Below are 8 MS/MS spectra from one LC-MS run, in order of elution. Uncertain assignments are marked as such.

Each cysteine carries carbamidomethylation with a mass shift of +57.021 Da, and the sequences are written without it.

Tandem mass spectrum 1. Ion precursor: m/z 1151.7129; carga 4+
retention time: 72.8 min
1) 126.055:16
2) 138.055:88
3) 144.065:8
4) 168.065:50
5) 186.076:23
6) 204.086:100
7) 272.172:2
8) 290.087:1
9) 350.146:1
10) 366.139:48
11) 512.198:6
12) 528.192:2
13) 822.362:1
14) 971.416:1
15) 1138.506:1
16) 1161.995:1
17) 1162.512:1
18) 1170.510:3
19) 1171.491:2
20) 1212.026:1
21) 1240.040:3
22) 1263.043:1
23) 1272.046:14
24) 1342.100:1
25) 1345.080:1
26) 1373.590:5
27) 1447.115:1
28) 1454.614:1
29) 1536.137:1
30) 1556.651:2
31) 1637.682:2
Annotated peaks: nothing assigned
Peptide: unknown

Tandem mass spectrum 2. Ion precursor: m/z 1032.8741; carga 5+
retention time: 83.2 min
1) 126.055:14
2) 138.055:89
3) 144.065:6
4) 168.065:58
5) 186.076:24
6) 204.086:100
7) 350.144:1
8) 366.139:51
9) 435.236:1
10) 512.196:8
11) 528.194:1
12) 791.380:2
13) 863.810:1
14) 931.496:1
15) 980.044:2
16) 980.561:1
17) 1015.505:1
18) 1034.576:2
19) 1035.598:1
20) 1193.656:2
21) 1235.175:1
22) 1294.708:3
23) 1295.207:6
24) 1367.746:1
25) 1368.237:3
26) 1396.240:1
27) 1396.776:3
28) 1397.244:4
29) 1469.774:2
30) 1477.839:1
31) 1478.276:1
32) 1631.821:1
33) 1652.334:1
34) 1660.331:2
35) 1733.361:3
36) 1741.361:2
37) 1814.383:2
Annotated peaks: nothing assigned
Peptide: no peptide assigned

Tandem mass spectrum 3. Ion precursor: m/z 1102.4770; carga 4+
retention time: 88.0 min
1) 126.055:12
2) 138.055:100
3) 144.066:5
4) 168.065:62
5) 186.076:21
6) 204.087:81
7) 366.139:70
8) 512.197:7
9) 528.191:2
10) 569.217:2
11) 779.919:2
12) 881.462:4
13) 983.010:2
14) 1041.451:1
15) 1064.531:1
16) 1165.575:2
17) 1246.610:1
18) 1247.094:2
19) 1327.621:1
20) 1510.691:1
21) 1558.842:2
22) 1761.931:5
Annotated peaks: nothing assigned
Peptide: no peptide assigned

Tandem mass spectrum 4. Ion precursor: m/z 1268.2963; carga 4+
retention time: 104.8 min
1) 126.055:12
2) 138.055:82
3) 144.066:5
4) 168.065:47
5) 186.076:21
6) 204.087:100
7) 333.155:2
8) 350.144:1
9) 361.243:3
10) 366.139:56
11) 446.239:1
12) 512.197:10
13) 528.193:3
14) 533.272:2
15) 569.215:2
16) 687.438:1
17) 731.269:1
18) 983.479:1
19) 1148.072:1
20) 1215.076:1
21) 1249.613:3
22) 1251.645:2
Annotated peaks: {"y3 +TLK": 361.24, "y6 +NLV": 687.44, "b3 +AFN": 333.16, "b4 +I": 446.24, "b5 +S": 533.27, "HexNAc fragment": 138.06, "HexNAc fragment": 144.07, "HexNAc-2H2O": 168.07, "HexNAc-H2O": 186.08, "HexNAc": 204.09, "HexHexNAc": 366.14, "HexHexNAcFuc": 512.20, "Hex2HexNAc": 528.19, "Y0²⁺": 1148.07, "Y1²⁺": 1249.61}
Peptide: AFNISPNDTSSGSCGINLVTLK with an N-glycan of about 2774 Da, composition not settled, taking the precursor as the M+1 isotope peak (90%)

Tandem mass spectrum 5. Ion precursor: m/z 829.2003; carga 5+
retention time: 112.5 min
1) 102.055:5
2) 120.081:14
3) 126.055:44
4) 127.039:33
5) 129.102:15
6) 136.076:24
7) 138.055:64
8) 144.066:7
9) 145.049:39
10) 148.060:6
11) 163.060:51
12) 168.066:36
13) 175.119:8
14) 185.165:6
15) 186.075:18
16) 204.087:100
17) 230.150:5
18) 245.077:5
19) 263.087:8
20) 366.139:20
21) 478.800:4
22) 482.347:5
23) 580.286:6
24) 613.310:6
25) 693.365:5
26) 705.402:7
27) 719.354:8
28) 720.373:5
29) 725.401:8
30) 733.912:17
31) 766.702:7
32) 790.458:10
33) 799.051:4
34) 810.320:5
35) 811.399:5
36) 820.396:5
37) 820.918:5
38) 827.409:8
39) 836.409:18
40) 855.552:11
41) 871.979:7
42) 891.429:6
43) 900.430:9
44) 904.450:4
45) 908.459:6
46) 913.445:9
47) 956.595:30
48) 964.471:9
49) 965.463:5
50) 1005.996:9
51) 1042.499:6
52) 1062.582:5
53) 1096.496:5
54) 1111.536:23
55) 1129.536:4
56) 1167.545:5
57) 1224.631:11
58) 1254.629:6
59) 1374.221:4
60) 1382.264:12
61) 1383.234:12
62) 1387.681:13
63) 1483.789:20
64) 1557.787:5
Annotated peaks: {"y1 +R": 175.12, "y8": 908.46, "y16²⁺": 904.45, "b4": 482.35, "b7 +PYL": 855.55, "b8 +T": 956.60, "b8²⁺": 478.80, "b12²⁺": 705.40, "b13²⁺ +G": 733.91, "b14²⁺ +L": 790.46, "b15²⁺ +Y": 871.98, "y8-NH3": 891.43, "b13-NH3²⁺": 725.40, "a2": 185.17, "HexNAc fragment": 138.06, "HexNAc fragment": 144.07, "HexNAc-2H2O": 168.07, "HexNAc-H2O": 186.08, "HexNAc": 204.09, "HexHexNAc": 366.14, "Y0²⁺": 1382.26, "Y1²⁺": 1483.79, "imm F": 120.08, "imm Y": 136.08}
Peptide: VILRPYLTPNNQGLYIFQGN(HexNAc2Hex6)STVR (90%)
Molecular formula: C178H285N37O75; Calculated mass: 4140.9625 Da; Precursor mass error: +0.6 ppm; Cleavages seen: 9 of 23

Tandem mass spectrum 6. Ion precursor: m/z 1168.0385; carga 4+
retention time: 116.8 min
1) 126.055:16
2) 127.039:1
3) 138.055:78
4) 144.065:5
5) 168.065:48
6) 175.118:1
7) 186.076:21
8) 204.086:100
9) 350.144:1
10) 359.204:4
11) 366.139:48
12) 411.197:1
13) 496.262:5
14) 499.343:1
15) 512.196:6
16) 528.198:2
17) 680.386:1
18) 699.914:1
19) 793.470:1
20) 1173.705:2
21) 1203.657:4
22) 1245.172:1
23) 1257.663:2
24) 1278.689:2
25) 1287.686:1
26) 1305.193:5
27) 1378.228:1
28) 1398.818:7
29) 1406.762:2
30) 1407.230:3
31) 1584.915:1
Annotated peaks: {"y1 +R": 175.12, "y3 +PS": 359.20, "y4 +H": 496.26, "y6 +AI": 680.39, "y7 +I": 793.47, "y11": 1173.71, "y13 +PQ": 1398.82, "y13²⁺": 699.91, "y15 +SV": 1584.92, "b4-H2O": 411.20, "HexNAc fragment": 138.06, "HexNAc fragment": 144.07, "HexNAc-2H2O": 168.07, "HexNAc-H2O": 186.08, "HexNAc": 204.09, "HexHexNAc": 366.14, "HexHexNAcFuc": 512.20, "Hex2HexNAc": 528.20, "Y0²⁺": 1203.66, "Y1²⁺": 1305.19, "Y1+Fuc²⁺": 1378.23}
Peptide: NQSVVMYSVPQPLGIIAIHPSR, glycosylated (about 2263 Da of glycan, composition uncertain) (90%)

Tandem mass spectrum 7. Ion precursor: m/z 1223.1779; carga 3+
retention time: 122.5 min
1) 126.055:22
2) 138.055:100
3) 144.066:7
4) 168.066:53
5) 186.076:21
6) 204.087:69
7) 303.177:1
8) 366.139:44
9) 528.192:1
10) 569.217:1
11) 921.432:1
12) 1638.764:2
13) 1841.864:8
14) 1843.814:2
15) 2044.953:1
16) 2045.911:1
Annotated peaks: nothing assigned
Peptide: unknown

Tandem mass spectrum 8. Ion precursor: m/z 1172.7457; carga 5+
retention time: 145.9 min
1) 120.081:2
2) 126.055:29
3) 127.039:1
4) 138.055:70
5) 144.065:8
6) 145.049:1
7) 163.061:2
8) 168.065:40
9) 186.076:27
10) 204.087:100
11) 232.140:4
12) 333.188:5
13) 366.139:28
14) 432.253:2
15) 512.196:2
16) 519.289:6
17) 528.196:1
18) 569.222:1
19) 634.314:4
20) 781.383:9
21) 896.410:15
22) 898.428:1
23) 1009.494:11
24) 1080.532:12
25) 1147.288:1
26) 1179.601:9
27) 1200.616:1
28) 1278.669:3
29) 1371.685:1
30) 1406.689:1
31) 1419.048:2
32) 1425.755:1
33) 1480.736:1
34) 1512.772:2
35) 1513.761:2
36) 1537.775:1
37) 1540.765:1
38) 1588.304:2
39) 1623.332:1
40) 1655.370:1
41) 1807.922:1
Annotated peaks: nothing assigned
Peptide: unknown

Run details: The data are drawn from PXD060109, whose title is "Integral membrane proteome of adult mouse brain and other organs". Organism of origin: Mus musculus. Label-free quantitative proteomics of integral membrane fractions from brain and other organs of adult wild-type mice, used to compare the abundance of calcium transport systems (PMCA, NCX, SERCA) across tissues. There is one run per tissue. Sample conditions: genotype: wild type; material: kidney; extract: integral membrane fraction (carbonate-extracted); time: adult. Digestion of the proteins employed trypsin.